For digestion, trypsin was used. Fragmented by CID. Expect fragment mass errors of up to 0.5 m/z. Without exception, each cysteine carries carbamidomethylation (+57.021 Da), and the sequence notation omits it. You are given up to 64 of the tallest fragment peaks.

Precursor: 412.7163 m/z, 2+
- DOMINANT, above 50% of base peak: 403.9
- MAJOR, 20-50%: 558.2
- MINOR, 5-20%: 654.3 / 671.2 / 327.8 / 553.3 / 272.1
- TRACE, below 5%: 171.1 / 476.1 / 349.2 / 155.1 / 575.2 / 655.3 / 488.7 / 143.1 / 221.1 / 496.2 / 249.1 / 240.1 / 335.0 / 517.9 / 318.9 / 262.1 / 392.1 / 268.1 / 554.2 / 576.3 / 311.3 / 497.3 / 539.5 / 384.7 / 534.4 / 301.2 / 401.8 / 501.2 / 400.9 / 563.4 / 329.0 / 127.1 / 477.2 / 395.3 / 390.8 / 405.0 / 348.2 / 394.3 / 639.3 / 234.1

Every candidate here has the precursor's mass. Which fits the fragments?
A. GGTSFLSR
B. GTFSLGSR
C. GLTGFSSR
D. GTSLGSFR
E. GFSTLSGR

Answer: C
The number of matched b and y ions is 3 for A, 4 for B, 13 for C, 1 for D and 2 for E.

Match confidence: very strong
What each peak is: 262.1 is y2+; 349.2 is y3+; 496.2 is y4+; 553.3 is y5+; 654.3 is y6+; 327.8 is y6++; 171.1 is b2+; 272.1 is b3+; 476.1 is b5+; 143.1 is a2+; 403.9 is precursor-H2O++; 477.2 is b5+ iso1; 554.2 is y5+ iso1; 655.3 is y6+ iso1